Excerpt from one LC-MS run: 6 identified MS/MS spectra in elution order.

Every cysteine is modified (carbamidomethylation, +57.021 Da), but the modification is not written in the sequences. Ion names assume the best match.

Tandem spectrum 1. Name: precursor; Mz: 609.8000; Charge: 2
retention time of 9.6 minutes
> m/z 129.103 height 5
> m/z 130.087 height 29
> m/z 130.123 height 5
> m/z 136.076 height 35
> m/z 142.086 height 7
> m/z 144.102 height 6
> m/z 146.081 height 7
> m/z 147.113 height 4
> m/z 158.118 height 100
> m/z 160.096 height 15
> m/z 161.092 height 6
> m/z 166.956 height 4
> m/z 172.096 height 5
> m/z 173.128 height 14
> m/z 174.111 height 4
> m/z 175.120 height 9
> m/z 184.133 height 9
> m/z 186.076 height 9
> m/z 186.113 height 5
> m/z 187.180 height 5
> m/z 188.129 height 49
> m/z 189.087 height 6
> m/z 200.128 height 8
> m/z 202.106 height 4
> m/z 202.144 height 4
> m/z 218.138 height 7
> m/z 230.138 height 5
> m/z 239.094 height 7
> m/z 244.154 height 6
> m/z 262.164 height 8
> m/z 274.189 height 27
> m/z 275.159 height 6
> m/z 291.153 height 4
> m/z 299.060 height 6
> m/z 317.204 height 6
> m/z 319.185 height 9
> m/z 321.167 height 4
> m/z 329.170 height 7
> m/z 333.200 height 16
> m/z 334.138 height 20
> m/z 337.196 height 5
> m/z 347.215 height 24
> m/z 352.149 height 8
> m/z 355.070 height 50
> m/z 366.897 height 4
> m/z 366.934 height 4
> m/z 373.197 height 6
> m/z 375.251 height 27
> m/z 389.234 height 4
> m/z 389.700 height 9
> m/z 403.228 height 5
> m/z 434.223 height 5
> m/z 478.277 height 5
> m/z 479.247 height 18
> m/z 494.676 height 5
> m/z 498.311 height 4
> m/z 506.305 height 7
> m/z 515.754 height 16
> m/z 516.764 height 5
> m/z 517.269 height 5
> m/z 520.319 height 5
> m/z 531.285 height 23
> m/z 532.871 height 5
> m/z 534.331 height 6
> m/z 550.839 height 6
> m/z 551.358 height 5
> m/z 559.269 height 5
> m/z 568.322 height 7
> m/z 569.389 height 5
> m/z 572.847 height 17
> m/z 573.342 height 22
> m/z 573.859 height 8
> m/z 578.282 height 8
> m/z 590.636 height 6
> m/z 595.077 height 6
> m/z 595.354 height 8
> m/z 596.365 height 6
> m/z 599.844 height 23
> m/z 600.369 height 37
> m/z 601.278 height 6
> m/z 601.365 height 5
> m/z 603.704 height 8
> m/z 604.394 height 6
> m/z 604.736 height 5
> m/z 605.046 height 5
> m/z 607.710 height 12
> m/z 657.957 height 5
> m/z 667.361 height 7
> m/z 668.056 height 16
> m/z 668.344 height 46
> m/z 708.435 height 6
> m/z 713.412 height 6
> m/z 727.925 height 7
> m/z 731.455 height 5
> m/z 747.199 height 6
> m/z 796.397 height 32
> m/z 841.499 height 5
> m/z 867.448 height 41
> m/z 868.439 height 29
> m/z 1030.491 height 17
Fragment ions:
175.120,y_1 +R
274.189,y_2 +V
403.228,y_3 +Q[+0.9840]
531.285,y_4 +Q
668.344,y_5 +H
796.397,y_6 +Q
867.448,y_7 +A
434.223,y_7^2
1030.491,y_8 +Y
515.754,y_8^2
559.269,y_9^2 +S
189.087,b_2 +TS
352.149,b_3 +Y
334.138,b_3-18
161.092,a_2
601.278,precursor-17^2
136.076,Imm-Y
Suggested sequence: TSYAQHQQ[+0.9840]VR - probable or TSYAQHQ[+0.9840]QVR - unlikely
Elemental formula: C51H79N17O18; Stretches of unproven order: none

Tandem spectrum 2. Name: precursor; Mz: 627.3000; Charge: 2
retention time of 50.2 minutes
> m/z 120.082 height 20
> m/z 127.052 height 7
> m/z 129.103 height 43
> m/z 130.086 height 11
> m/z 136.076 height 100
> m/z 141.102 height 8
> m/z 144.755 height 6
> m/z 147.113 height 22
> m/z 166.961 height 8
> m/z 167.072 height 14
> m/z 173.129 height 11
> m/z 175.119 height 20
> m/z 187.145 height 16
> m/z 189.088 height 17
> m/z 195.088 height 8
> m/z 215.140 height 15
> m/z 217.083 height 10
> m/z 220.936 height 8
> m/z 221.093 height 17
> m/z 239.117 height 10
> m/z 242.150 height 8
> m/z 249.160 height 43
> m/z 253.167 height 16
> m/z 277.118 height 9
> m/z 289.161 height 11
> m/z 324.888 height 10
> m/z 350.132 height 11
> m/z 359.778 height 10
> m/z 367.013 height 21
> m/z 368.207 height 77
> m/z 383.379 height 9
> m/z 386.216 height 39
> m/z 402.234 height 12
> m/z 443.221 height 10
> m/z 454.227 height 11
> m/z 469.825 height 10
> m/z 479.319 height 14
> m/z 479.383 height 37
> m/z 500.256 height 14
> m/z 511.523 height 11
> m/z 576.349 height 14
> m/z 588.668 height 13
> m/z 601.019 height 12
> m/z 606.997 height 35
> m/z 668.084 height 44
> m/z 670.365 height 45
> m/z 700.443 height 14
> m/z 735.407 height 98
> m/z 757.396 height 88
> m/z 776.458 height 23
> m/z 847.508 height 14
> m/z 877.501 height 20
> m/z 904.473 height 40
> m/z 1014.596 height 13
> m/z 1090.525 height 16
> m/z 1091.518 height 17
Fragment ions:
175.119,y_1 +R
289.161,y_3 +GG
386.216,y_4 +P
500.256,y_5 +N
670.365,y_7 +GL
757.396,y_8 +S
904.473,y_9 +F
1090.525,y_11 +GQ[+0.9840]
221.093,b_2 +YG
350.132,b_3 +Q[+0.9840]
368.207,y_4-18
120.082,Imm-F
136.076,Imm-Y
1091.518,y_11 iso1
Suggested sequence: YGQ[+0.9840]FSGLNPGGR - confident
Elemental formula: C55H80N16O18; Stretches of unproven order: G6-L7

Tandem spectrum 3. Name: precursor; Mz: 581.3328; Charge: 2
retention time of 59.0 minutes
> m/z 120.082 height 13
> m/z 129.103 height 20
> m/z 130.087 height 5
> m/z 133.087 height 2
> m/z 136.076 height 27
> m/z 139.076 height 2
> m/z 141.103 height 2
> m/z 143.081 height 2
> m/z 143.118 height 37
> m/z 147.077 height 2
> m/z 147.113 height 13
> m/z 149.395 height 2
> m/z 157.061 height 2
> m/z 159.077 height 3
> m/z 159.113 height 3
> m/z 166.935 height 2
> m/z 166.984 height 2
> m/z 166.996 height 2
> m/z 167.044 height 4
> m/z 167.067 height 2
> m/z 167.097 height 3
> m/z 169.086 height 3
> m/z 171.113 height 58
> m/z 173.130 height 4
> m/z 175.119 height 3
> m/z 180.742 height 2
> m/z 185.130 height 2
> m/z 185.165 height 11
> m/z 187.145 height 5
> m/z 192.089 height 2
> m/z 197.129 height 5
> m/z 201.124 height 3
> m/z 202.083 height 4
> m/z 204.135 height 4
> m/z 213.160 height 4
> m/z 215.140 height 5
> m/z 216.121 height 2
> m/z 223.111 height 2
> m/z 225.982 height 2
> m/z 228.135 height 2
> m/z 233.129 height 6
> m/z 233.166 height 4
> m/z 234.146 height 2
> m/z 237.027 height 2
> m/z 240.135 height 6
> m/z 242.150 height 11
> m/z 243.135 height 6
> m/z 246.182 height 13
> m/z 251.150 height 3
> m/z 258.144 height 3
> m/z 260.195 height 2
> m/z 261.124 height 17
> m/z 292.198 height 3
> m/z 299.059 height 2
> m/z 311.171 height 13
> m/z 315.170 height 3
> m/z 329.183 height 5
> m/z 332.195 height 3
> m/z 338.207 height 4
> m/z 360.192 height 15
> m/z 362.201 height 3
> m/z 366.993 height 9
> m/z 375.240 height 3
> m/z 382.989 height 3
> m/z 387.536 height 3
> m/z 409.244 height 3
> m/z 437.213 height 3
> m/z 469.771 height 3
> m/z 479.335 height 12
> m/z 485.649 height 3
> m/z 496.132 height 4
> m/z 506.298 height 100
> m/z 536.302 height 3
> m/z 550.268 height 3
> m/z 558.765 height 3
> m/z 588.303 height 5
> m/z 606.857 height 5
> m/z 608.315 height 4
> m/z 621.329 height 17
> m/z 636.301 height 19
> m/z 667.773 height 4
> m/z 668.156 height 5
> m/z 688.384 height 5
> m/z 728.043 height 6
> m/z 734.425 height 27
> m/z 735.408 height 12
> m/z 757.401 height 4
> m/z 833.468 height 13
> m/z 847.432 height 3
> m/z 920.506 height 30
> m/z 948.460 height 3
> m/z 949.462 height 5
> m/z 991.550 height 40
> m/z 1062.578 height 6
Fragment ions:
147.113,y_1 +K
246.182,y_2 +V
409.244,y_3 +Y
506.298,y_4 +P
621.329,y_5 +N[+0.9840]
311.171,y_5^2
833.468,y_7 +VL
920.506,y_8 +S
991.550,y_9 +A
1062.578,y_10 +A
171.113,b_2 +VA
242.150,b_3 +A
329.183,b_4 +S
129.103,y_1-18
130.087,y_1-17
735.408,b_8-18
143.118,a_2
143.081,internal AA
159.077,internal AS
185.165,internal VL-28
213.160,internal VL
233.129,internal PY-28
240.135,internal ASV-18
258.144,internal ASV
261.124,internal PY
360.192,internal PYV
136.076,Imm-Y
Suggested sequence: VAASVLN[+0.9840]PYVK - confident
Elemental formula: C54H88N12O16; Stretches of unproven order: V5-L6

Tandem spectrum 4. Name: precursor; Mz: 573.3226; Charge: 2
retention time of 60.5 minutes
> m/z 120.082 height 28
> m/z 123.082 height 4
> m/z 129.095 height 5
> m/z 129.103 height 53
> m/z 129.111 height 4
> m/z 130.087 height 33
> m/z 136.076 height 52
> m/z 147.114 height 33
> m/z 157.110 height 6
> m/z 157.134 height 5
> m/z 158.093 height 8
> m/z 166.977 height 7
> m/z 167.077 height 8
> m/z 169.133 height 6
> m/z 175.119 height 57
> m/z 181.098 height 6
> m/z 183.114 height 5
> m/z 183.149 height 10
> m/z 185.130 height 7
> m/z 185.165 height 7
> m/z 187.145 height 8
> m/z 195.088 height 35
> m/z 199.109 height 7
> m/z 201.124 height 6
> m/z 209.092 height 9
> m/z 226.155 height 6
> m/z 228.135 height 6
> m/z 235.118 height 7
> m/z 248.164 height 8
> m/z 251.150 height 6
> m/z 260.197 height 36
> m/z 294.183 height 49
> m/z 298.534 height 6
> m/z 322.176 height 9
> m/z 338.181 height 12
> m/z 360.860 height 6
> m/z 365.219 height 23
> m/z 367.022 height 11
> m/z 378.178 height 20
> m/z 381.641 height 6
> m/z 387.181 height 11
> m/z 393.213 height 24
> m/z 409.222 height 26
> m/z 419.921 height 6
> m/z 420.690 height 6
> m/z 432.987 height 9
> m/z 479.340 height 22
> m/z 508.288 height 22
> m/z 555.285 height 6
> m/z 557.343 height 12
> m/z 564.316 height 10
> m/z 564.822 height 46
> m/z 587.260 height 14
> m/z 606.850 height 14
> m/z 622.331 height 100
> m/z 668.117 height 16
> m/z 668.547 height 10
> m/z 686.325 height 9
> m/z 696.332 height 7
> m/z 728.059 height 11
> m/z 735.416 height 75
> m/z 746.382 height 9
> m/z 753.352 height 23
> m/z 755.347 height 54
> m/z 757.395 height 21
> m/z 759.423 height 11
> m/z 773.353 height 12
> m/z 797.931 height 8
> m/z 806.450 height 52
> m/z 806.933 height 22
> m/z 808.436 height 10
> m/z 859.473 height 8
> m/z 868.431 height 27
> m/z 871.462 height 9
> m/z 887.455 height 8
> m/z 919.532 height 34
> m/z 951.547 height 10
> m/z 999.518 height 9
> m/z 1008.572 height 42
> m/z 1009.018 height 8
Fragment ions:
175.119,y_1 +R
338.181,y_2 +Y
409.222,y_3 +A
508.288,y_4 +V
622.331,y_5 +N
735.416,y_6 +L
806.450,y_7 +A
919.532,y_8 +L
157.110,y_1-18
158.093,y_1-17
209.092,b_2-18
322.176,b_3-18
393.213,b_4-18
199.109,a_2
564.316,precursor-18^2
136.076,Imm-Y
Suggested sequence: Q[+0.9840]PLALNVAYR - confident
Elemental formula: C52H84N14O15; Stretches of unproven order: Q1-P2

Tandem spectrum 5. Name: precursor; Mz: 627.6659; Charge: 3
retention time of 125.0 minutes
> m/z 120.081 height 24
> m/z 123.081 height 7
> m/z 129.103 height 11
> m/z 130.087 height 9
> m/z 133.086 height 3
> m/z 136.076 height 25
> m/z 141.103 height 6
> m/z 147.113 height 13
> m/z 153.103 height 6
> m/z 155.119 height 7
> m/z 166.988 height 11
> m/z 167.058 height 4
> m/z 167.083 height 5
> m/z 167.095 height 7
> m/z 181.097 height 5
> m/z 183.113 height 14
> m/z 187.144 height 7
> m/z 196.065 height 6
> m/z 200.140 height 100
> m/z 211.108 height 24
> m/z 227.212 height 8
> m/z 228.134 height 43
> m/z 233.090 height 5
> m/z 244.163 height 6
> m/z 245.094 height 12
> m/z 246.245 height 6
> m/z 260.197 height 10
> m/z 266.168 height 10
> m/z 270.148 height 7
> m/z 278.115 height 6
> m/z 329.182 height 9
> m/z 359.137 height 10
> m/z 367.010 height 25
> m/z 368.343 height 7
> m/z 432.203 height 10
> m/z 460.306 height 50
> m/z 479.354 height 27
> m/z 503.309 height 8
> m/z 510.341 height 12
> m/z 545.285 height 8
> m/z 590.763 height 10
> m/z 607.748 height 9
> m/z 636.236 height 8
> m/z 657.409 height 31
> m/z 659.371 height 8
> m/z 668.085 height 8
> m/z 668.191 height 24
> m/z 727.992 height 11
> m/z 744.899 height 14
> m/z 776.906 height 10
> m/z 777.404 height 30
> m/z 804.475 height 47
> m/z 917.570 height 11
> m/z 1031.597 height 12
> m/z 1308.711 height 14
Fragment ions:
147.113,y_1 +K
260.197,y_2 +L
187.144,y_3^2 +L
510.341,y_4 +H
657.409,y_5 +F
804.475,y_6 +F
1031.597,y_8 +NI
1308.711,y_10 +NY
776.906,y_12^2 +PM[+15.9949]
228.134,b_2 +NL
329.182,b_3 +T
129.103,y_1-18
130.087,y_1-17
744.899,y_12-64^2
211.108,b_2-17
200.140,a_2
245.094,internal PM[+15.9949]
278.115,internal NY
359.137,internal PM[+15.9949]N
432.203,internal FFH
545.285,internal IFFH
120.081,Imm-F
136.076,Imm-Y
Suggested sequence: NLTPM[+15.9949]NYNIFFHLLK - confident
Elemental formula: C89H133N21O22S; Stretches of unproven order: N1-L2, P4-M5, N6-Y7, N8-I9

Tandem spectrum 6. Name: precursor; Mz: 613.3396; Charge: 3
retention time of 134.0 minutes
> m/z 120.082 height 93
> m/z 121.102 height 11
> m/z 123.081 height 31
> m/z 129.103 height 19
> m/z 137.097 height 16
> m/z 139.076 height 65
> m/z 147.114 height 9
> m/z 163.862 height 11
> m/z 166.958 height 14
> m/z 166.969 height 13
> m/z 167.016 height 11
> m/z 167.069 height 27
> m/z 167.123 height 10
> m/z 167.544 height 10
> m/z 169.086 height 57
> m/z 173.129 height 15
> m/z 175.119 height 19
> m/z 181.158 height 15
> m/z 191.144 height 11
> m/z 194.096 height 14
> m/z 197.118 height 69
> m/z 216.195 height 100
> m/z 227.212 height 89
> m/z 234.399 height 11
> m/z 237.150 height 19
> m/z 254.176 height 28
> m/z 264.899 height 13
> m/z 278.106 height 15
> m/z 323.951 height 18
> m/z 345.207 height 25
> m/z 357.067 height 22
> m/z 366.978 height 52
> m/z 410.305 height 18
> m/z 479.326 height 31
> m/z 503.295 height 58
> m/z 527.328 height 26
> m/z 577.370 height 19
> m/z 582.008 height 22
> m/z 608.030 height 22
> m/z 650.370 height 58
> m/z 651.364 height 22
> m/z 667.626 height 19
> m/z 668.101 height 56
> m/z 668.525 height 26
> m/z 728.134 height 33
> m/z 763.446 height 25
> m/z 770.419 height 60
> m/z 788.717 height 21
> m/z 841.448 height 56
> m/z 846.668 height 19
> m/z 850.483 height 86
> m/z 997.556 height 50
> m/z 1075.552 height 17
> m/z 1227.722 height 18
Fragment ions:
175.119,y_1 +R
503.295,y_5
650.370,y_6 +F
763.446,y_7 +L
850.483,y_8 +S
997.556,y_9 +F
527.328,b_5
770.419,b_7 +EN
841.448,b_8 +A
1075.552,b_10 +FS
120.082,Imm-F
Suggested sequence: RGITVENAFSLFSAAVR - confident
Elemental formula: C82H132N24O24; Stretches of unproven order: R1-V5, E6-N7, S13-V16

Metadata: Organism(s): Homo sapiens. Recorded for this sample: run type: fraction series; strain: HEK293; material: cells; dose: 25 µg peptide; fraction: 06. Proteolytic enzyme: trypsin. The experiment used HCD for fragmentation.